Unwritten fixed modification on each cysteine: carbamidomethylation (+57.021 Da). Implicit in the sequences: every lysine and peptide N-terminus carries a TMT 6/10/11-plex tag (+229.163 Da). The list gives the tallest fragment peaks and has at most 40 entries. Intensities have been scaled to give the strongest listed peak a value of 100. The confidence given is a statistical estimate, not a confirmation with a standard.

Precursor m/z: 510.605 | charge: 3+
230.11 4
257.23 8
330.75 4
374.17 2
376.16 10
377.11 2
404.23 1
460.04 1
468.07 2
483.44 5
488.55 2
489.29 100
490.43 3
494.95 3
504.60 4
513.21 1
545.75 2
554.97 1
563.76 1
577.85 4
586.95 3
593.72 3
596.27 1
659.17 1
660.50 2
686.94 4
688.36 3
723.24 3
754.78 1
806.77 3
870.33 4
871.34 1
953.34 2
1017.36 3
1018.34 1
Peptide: M[Oxidation]MTGGFFHK (75%); MM[Oxidation]TGGFFHK (20%)
Matched peaks for the leading candidate:
  257.23 y2(2+)
  330.75 y3(2+)
  376.16 y1
  504.60 prec-H2O(3+)
  513.21 y2
  723.24 b5
  870.33 b6
  871.34 b6+i
  1017.36 b7
  1018.34 b7+i

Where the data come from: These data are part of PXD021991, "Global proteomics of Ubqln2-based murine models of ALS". The study covers Homo sapiens and Mus musculus. Sample conditions: material: hippocampus; tmt channels: Ubqln2 knockout and wild type littermates mixed; method: TMT10-plex SPS-MS3, Orbitrap Fusion; fraction: 12. Protein cleavage by trypsin. The fragments were produced by CID. MS2 resolution: low (0.5 m/z tolerance).